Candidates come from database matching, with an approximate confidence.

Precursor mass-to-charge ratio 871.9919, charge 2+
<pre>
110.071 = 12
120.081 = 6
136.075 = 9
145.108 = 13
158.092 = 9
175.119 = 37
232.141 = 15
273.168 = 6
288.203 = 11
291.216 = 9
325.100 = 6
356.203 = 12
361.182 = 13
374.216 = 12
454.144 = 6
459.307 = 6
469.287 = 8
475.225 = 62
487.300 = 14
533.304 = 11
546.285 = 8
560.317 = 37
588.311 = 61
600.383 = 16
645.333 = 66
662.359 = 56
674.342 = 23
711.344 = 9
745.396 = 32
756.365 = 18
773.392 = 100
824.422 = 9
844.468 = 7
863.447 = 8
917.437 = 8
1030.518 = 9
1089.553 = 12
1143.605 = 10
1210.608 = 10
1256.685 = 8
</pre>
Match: [iTRAQ4plex]-GATLLLIQDQEELR (0.99)
Mods: an iTRAQ 4-plex tag on the N-terminus
Chemical formula: C73[13C]3H131N20[15N]O25
Calculated mass: 1741.9696 Da
Explained intensity: 27%
Neutral mass: 1741.969 Da
Assignments: 145.108 is whole tag; 158.092 is y1-NH3+; 175.119 is y1+; 273.168 is b2+; 288.203 is y2+; 356.203 is b3-H2O+; 374.216 is b3+; 459.307 is a4+; 469.287 is b4-H2O+; 487.300 is b4+; 546.285 is y4+; 600.383 is b5+; 674.342 is y5+; 917.437 is y7+; 1030.518 is y8+; 1143.605 is y9+; 1256.685 is y10+

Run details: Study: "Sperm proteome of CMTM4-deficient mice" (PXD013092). Species: Mus musculus. The sample: material: sperm; itraq mix: Cmtm4 knockout and wild type. The sample was digested using trypsin. Data acquired on Q Exactive.